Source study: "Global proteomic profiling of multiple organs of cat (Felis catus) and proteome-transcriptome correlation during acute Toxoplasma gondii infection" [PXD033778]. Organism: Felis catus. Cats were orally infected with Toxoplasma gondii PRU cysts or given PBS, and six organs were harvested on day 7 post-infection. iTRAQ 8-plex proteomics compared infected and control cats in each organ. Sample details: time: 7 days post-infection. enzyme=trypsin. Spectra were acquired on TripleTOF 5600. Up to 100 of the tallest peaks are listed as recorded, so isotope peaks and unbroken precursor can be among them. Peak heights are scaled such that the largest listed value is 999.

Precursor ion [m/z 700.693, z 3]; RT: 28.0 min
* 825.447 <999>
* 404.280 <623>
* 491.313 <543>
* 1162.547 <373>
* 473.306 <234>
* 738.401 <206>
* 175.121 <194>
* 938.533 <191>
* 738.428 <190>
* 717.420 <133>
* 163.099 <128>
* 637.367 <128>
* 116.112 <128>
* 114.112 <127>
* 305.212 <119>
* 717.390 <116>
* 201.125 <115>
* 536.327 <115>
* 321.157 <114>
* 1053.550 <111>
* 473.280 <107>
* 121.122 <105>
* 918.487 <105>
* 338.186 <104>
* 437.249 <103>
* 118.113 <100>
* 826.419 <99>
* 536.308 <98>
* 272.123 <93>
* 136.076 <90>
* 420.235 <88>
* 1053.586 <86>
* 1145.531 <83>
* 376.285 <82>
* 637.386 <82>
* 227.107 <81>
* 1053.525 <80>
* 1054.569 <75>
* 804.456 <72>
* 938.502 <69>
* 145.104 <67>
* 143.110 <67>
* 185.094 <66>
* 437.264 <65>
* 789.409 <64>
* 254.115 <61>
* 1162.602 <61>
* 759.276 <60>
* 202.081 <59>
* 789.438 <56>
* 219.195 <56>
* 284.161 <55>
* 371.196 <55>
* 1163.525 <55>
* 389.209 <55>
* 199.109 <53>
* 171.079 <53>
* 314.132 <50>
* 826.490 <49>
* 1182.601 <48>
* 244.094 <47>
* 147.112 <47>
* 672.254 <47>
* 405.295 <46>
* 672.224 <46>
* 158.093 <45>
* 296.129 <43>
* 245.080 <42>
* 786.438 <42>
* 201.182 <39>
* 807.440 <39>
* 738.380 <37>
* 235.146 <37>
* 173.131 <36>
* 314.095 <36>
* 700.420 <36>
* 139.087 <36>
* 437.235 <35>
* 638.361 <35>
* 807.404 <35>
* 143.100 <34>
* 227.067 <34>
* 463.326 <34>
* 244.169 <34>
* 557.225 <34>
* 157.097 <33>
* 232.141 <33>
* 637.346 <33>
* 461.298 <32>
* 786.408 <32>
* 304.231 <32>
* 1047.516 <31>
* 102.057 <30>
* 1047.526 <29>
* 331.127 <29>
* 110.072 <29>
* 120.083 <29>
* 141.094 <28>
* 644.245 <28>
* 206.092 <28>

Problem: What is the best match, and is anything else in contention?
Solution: {"(+304.21)-VSPESNEDISTTVVYR": 0.99}

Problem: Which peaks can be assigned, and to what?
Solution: [(175.121, "y_1"), (338.186, "y_2"), (437.249, "y_3"), (536.327, "y_4"), (637.367, "y_5"), (738.401, "y_6"), (825.447, "y_7"), (938.533, "y_8"), (1053.550, "y_9"), (1182.601, "y_10"), (404.280, "b_1"), (491.313, "b_2"), (717.420, "b_4"), (804.456, "b_5"), (918.487, "b_6"), (1047.526, "b_7"), (1162.547, "b_8"), (158.093, "y_1-NH3"), (321.157, "y_2-NH3"), (807.440, "y_7-H2O"), (473.306, "b_2-H2O"), (786.438, "b_5-H2O"), (1145.531, "b_8-NH3"), (376.285, "a_1"), (463.326, "a_2"), (157.097, "int(SP-CO)"), (185.094, "int(SP)"), (201.125, "int(IS)"), (202.081, "int(SN)"), (244.094, "int(NE)"), (314.132, "int(SPE)"), (331.127, "int(ESN)"), (557.225, "int(PESNE)"), (136.076, "Y immonium"), (305.212, "whole tag"), (114.112, "tag reporter"), (116.112, "tag reporter"), (118.113, "tag reporter"), (121.122, "tag reporter")]

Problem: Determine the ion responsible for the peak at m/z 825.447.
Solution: Peak m/z 825.447 -> y_7: the last 7 residues (STTVVYR), charge 1+.

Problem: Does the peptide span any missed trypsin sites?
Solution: Count: 0.

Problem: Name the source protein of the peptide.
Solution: glutaminase (GLS, A0ABI7ZIG9), residues 578 to 593.

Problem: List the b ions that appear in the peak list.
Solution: b1, b2, b4, b5, b6, b7 and b8.